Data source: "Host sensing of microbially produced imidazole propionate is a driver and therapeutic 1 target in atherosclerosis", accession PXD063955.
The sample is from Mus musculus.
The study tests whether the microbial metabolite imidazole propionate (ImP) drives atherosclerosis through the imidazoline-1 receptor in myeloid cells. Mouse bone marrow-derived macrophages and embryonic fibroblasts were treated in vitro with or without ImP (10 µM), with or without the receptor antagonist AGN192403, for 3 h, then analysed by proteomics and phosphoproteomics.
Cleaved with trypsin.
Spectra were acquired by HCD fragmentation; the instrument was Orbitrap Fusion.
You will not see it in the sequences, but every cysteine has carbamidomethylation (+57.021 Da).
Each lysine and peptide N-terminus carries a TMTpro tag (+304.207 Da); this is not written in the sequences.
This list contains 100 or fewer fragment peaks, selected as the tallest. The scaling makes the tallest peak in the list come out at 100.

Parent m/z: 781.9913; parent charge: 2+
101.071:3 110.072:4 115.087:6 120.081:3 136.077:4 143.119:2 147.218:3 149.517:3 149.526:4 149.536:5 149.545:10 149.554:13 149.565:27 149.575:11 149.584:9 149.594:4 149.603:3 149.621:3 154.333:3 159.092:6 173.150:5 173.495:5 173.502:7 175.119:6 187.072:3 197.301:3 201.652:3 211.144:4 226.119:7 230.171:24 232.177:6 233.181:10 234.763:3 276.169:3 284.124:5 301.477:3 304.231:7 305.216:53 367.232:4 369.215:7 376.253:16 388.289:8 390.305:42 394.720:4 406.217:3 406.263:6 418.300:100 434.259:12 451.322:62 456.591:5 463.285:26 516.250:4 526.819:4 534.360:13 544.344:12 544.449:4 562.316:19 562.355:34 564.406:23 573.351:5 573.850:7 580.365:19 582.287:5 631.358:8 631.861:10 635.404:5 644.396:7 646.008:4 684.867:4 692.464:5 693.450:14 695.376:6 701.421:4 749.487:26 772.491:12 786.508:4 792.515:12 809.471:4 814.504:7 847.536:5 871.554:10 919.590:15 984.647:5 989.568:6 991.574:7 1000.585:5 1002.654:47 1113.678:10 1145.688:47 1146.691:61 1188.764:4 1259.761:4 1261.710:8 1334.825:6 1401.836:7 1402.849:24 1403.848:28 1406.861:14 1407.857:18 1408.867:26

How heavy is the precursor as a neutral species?
Subtract 1.00728 from the m/z and multiply the result by 2: 1561.968 Da.

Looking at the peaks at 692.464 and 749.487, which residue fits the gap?
They sit 57.023 apart, and that matches glycine (G) (residue mass 57.021).

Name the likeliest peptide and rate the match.
LPEGIGQLK - secure, 99%

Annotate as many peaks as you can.
451.322: y1 | 564.406: y2 | 692.464: y3 | 749.487: y4 | 919.590: y6 | 1145.688: y8 | 573.351: y8++ | 418.300: b1 | 644.396: b3 | 701.421: b4 | 814.504: b5 | 390.305: a1 | 786.508: a5 | 284.124: internal PEG | 582.287: internal PEGIGQ | 101.071: imm. Q | 305.216: tag ion | 573.850: y8++ M+1 | 1146.691: y8 M+1